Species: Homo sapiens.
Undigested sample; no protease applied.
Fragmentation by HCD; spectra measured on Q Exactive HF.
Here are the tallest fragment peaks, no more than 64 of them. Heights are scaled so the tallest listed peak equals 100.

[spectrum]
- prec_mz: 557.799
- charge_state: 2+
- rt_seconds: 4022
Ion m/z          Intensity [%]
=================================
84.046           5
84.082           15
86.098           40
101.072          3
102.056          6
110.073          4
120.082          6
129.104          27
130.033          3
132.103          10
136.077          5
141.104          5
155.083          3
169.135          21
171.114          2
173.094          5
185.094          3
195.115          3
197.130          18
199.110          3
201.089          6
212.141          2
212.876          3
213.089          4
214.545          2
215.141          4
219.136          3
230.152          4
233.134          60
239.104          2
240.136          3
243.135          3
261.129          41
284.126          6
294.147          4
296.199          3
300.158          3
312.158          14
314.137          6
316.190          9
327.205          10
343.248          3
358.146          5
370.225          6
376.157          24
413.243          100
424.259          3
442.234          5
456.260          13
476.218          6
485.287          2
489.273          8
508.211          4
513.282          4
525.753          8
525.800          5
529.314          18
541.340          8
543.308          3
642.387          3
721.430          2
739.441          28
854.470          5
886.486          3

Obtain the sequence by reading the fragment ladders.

From precursor m/z 557.799 and charge 2+, the neutral mass comes to 1113.583 Da.

y ladder as read from the C-terminus, with water plus a proton (19.018) as the base:
y1 132.103: +113.085 = L/I
y2 219.136: +87.033 = S
y3 316.190: +97.054 = P
y4 413.243: +97.053 = P
y5 541.340: +128.097 = K
y6 642.387: +101.047 = T
y7 739.441: +97.054 = P
y8 854.470: +115.029 = D
MH+ exceeds the last y ion by 260.12, corresponding to a gap that may be L/I + M(+15.99), or P + Y (this step gives no order)

b series, N-terminal residue first, counted from a proton (1.007):
b2 261.129: +260.122 = a gap that may be L/I + M(+15.99), or P + Y (this step gives no order)
b3 376.157: +115.028 = D

Together the steps give {260.122}DPTKPPSL, with each open stretch written as its mass. Leu and Ile weigh the same, so both are written L.

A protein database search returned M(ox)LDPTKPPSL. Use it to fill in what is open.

The gap of 260.122 is M(ox)L, calculated 260.119.
Peptide mass: 1113.574 Da (calculated).

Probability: 0.99
Annotated peaks: 84.082 imm. K-NH3 | 86.098 imm. L/I | 132.103 y1 | 171.114 internal-PT-CO | 185.094 internal-PS | 195.115 internal-PP | 197.130 b2-CH4SO | 199.110 internal-PT | 212.141 internal-TK-H2O | 213.089 internal-DP | 219.136 y2 | 230.152 internal-TK | 233.134 a2 | 261.129 b2 | 312.158 b3-CH4SO | 314.137 internal-DPT | 316.190 y3 | 327.205 internal-PTK | 358.146 b3-H2O | 370.225 y7^2 | 376.157 b3 | 413.243 y4 | 424.259 internal-PTKP | 442.234 internal-DPTK | 525.800 parent-CH4SO^2 | 541.340 y5 | 642.387 y6 | 721.430 y7-H2O | 739.441 y7 | 854.470 y8